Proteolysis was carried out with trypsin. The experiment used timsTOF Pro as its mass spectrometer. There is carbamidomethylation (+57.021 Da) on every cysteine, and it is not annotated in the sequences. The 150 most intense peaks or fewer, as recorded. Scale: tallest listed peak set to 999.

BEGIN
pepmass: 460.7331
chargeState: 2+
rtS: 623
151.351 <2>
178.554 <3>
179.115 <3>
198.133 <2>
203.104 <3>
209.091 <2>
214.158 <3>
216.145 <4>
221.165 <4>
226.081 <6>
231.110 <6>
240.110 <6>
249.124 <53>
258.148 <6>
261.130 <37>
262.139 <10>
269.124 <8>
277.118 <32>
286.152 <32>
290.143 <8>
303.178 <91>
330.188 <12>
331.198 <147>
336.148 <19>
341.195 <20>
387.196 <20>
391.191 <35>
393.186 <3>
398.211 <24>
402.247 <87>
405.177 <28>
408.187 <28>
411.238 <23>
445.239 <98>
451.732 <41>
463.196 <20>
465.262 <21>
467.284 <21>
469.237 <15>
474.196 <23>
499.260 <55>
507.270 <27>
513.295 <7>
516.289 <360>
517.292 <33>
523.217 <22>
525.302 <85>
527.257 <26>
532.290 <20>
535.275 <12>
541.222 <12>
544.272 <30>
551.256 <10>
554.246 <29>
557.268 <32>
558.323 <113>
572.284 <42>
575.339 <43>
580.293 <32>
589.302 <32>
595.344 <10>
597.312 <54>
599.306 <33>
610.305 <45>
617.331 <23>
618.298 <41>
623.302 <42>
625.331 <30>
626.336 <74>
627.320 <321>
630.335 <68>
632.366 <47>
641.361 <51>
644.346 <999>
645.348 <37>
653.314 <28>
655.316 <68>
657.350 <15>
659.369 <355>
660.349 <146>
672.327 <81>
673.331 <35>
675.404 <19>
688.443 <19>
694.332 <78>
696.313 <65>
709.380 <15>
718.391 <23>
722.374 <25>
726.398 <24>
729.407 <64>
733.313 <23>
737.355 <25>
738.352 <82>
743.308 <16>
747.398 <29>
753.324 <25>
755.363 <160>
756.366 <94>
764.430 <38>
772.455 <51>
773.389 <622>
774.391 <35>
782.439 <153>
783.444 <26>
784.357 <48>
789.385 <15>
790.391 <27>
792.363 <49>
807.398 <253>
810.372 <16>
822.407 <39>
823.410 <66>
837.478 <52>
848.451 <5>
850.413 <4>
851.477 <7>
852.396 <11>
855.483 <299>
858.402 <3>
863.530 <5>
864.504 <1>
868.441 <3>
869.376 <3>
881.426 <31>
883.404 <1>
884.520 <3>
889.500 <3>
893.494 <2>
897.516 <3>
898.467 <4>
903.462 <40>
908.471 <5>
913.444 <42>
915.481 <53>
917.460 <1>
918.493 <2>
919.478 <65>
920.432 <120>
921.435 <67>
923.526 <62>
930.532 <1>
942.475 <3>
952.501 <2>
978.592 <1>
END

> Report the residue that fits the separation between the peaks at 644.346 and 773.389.
The distance between the peaks is 129.043, which fits the residue mass of glutamate (E), 129.043.

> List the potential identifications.
FEQNVQR
Estimated confidence: 98%
Alternative assignments: none

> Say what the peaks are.
- y2, 303.178
- y3, 402.247
- y4, 516.289
- y5, 644.346
- y6, 773.389
- y6²⁺, 387.196
- b2, 277.118
- b3, 405.177
- y2-NH3, 286.152
- y4-NH3, 499.260
- y5-NH3, 627.320
- a2, 249.124
- parent-H2O²⁺, 451.732
- y4 iso1, 517.292
- y5 iso1, 645.348
- y6 iso1, 774.391

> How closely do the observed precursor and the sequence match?
Calc. m/z 460.7329, error +0.5 ppm.

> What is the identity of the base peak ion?
m/z 644.346, ion y5, the last 5 residues (QNVQR), charge 1+.